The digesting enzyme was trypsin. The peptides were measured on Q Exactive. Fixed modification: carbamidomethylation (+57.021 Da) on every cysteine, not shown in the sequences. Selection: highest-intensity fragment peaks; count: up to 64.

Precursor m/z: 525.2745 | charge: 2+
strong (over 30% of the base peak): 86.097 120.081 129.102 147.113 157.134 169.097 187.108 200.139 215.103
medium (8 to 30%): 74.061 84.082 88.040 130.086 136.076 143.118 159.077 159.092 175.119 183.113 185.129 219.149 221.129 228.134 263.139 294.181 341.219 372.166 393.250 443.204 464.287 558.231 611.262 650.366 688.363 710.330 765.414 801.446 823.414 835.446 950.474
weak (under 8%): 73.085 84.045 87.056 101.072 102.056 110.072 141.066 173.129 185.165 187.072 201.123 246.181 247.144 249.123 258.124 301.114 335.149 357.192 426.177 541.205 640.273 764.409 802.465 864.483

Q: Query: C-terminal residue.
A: Lysine, written K.

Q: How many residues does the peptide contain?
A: Length: 9 residues.

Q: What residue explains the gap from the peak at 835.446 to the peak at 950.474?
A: Spacing 115.028 -> aspartate (D), residue mass 115.027.

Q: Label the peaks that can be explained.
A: 84.08 imm. K-NH3, 87.06 imm. N, 88.04 imm. D, 120.08 imm. F, 129.10 y1-H2O, 130.09 y1-NH3, 147.11 y1, 159.09 imm. W, 187.11 a2, 215.10 b2, 294.18 y2, 301.11 DAN internal, 357.19 WAV internal, 372.17 ANW internal, 393.25 y3, 443.20 ANWA internal, 464.29 y4, 640.27 b6-NH3, 650.37 y5, 764.41 y6, 835.45 y7, 950.47 y8

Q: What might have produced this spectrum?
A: VDANWAVFK (confidence 99%)